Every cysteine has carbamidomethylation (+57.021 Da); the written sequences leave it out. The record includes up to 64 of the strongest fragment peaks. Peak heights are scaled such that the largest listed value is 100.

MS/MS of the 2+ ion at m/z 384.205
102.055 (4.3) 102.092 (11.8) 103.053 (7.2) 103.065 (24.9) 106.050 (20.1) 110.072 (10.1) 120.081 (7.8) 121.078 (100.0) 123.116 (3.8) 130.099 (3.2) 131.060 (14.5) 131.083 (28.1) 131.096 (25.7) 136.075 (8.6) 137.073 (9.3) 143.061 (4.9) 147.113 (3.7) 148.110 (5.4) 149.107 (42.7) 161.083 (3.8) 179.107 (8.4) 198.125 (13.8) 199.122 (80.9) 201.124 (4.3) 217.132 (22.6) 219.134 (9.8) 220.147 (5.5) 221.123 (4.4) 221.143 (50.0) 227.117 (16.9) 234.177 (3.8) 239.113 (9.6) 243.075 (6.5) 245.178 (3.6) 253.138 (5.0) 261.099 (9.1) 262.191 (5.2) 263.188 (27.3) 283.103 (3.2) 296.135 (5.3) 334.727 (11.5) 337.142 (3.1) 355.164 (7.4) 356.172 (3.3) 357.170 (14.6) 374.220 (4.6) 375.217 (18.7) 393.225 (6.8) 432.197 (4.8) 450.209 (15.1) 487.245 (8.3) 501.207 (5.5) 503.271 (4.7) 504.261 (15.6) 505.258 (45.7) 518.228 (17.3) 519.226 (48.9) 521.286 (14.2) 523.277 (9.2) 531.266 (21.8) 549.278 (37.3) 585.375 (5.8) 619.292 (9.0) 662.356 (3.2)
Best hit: HTGPGVLS
Reliability: confident
Mods: none
Molecular formula: C33H54N10O11
Explained intensity: 18%
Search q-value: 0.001
Specificity: one end was not made by the enzyme
Residues whose order the peaks leave open: H1-T2
Peak identities: 106.050 y1, 219.134 y2, 375.217 y4, 239.113 b2, 296.135 b3, 450.209 b5, 549.278 b6, 662.356 b7, 201.124 y2-H2O, 432.197 b5-H2O, 531.266 b6-H2O, 521.286 a6, 110.072 immonium H

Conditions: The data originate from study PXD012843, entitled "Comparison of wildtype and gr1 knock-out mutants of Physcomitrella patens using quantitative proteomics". The sample was obtained from Physcomitrium patens. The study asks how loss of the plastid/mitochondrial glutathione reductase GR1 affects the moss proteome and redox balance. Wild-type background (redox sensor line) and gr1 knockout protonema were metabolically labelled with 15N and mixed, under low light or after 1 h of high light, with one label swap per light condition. 15N metabolic labelling of protonema, mill homogenisation, SDS extraction, FASP tryptic digestion; nanoLC C18 50 cm gradient on Q Exactive Plus, positive mode, top-12 HCD data-dependent acquisition. Sample conditions: material: protonema; treatment: low light; mixed genotypes: wild type background (plastid roGFP2 sensor line) and gr1 knockout. The protease used was trypsin. Fragmented using HCD.